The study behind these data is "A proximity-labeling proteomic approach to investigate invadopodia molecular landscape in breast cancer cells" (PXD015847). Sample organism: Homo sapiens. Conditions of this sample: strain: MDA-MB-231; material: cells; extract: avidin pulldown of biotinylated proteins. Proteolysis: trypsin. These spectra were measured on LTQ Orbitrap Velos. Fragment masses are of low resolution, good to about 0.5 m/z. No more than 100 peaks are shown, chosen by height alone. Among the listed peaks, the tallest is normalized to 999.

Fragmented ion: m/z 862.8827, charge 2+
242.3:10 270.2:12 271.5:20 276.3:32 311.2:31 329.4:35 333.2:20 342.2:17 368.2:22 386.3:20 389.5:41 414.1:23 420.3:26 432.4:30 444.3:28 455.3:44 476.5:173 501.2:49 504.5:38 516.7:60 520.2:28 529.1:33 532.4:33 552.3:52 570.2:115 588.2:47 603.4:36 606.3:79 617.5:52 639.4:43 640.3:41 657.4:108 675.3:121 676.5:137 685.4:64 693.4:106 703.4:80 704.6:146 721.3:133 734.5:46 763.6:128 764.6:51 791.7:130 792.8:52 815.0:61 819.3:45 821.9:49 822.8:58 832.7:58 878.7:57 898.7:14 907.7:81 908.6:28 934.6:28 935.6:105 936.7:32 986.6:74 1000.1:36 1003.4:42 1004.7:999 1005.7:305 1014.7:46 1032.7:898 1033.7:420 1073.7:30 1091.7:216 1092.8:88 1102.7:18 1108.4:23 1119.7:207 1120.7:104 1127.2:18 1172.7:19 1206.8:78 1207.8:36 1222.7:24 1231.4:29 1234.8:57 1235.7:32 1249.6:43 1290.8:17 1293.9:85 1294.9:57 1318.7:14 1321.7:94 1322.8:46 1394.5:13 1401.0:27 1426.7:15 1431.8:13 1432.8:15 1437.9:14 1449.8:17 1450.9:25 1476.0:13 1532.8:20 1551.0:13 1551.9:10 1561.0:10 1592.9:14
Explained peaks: 1032.7 is y10+ | 1033.7 is y10+ isotope | 1119.7 is y11+ | 476.5 is y4+ | 704.6 is y6+ | 791.7 is y7+ | 675.3 is b8-H2O+ | 693.4 is b8+ | 935.6 is y9+ | 1120.7 is y11+ isotope | 1321.7 is y13+ | 606.3 is b7+ | 1234.8 is y12+ | 878.7 is y8+ | 792.8 is y7+ isotope | 588.2 is b7-H2O+ | 1322.8 is y13+ isotope | 1014.7 is y10-H2O+ | 1249.6 is b14+ | 1003.4 is b12-H2O+ | 389.5 is y3+ | 936.7 is y9+ isotope | 276.3 is y2+ | 1235.7 is y12+ isotope | 1532.8 is b17-H2O+ | 1449.8 is b16+
First choice: GSSGDSDSPGSSS[Formyl]LSLTR, 40% or GSSGDSDSPGSSSLS[Formyl]LTR, 15% or GSSGDSDSPGSS[Formyl]SLSLTR, 5%
These differ only in where the modification sits.
Precursor neutral mass: 1723.751 Da